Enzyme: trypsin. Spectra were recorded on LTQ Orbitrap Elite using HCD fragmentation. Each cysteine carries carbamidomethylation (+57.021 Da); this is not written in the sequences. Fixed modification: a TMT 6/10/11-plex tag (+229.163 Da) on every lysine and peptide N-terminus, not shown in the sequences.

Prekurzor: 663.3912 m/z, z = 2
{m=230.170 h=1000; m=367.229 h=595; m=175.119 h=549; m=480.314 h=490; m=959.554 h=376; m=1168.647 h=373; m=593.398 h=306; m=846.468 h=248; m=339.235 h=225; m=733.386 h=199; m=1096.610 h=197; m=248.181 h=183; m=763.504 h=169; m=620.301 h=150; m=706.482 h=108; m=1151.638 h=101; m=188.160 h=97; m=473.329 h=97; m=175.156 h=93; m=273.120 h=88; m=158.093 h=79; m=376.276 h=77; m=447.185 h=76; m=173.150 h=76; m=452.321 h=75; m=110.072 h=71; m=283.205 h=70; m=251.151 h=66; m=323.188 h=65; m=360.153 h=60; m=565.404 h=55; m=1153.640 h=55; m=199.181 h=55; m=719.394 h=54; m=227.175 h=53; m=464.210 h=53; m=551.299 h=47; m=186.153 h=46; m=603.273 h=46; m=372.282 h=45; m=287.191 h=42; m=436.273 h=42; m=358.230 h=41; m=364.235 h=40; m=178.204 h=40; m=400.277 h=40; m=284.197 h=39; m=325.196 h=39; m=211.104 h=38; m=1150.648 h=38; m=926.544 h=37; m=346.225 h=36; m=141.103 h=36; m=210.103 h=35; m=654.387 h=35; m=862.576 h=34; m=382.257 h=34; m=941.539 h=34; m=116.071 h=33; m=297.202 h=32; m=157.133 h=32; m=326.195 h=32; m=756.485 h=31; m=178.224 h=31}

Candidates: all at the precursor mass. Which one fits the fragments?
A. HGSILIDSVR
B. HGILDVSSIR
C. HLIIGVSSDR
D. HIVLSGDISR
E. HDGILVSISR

It is C, HLIIGVSSDR.

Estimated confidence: confident, 99%
Annotation: 110.072 is Imm-H; 158.093 is y1-NH3; 175.119 is y1; 199.181 is internal LI-CO; 227.175 is internal LI; 230.170 is tag ion; 273.120 is y2-NH3; 284.197 is internal IIG; 339.235 is a1; 360.153 is y3-NH3; 367.229 is b1; 382.257 is b5++; 447.185 is y4-NH3; 452.321 is a2; 464.210 is y4; 480.314 is b2; 565.404 is a3; 593.398 is b3; 603.273 is y6-NH3; 620.301 is y6; 654.387 is parent-H2O++; 706.482 is b4; 733.386 is y7; 763.504 is b5; 846.468 is y8; 862.576 is b6; 941.539 is y9-H2O; 959.554 is y9